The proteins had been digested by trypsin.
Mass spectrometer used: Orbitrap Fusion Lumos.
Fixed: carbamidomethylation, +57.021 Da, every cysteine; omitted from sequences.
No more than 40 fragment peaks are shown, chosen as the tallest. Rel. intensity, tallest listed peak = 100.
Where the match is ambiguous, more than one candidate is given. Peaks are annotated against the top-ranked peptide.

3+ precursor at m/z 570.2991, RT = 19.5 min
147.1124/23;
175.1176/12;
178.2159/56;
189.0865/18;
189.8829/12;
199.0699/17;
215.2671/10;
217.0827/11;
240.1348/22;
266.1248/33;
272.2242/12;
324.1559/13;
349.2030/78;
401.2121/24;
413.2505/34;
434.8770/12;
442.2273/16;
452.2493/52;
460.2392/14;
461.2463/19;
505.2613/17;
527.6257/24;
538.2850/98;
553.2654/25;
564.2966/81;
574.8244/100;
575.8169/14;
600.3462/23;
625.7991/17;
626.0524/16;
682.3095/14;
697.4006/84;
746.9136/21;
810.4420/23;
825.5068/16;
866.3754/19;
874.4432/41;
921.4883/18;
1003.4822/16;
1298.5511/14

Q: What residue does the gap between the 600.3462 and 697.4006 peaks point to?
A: The step is 97.0544; proline (P) has residue mass 97.0528 and matches it.

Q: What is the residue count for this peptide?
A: Residue count: 15.

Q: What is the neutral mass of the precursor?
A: (m/z − 1.00728) × 3 = 1707.875 Da.

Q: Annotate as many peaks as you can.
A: y1 +R = 175.1176 | y3 +PE = 401.2121 | y5 +AK = 600.3462 | y6 +P = 697.4006 | y6²⁺ = 349.2030 | y7 +K = 825.5068 | y7²⁺ = 413.2505 | y10²⁺ +PPE = 574.8244 | y13²⁺ +SEK = 746.9136 | b2 +ES = 217.0827 | b2-H2O = 199.0699 | b8-H2O = 866.3754 | a2 = 189.0865 | precursor-H2O³⁺ = 564.2966 | int(PPE) = 324.1559 | int(SEKP) = 442.2273 | int(EKPP) = 452.2493

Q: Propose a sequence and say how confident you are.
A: ESSEKPPEKPAKPER
Match confidence: confident, 99%

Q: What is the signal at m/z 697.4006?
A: You are looking at y6 at m/z 697.4006, which corresponds to the last 6 residues (PAKPER), charge 1+.

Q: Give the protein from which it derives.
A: Microtubule-associated protein 1A (MAP1A, P78559), residues 365 to 379.

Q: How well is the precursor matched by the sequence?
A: Calculated m/z: 570.3003; error: -2.2 ppm.

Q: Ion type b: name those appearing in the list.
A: b2.